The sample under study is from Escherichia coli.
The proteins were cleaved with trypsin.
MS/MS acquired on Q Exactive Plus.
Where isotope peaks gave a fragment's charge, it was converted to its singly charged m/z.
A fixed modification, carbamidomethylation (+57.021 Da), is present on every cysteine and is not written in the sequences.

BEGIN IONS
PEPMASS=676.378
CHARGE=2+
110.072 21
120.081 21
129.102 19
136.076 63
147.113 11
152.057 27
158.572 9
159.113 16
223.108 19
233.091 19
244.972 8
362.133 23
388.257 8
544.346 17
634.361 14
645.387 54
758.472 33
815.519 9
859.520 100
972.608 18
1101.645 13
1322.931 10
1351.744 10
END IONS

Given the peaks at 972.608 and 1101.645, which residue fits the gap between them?
The interval measures 129.037 and matches glutamate (E), residue mass 129.043.

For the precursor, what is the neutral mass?
1350.741 Da, found by subtracting 1.00728 from the m/z and multiplying the difference by 2.

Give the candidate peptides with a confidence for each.
YSELTLTGVLQK (99%)

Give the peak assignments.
[(129.102, "y1-H2O"), (136.076, "immonium Y"), (147.113, "y1"), (223.108, "a2"), (233.091, "b2-H2O"), (362.133, "b3-H2O"), (388.257, "y3"), (544.346, "y5"), (645.387, "y6"), (758.472, "y7"), (859.520, "y8"), (972.608, "y9"), (1101.645, "y10"), (1351.744, "p")]

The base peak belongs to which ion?
The ion y8 accounts for m/z 859.520: the last 8 residues (TLTGVLQK), charge 1+.

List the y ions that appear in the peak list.
y1, y3, y5, y6, y7, y8, y9 and y10.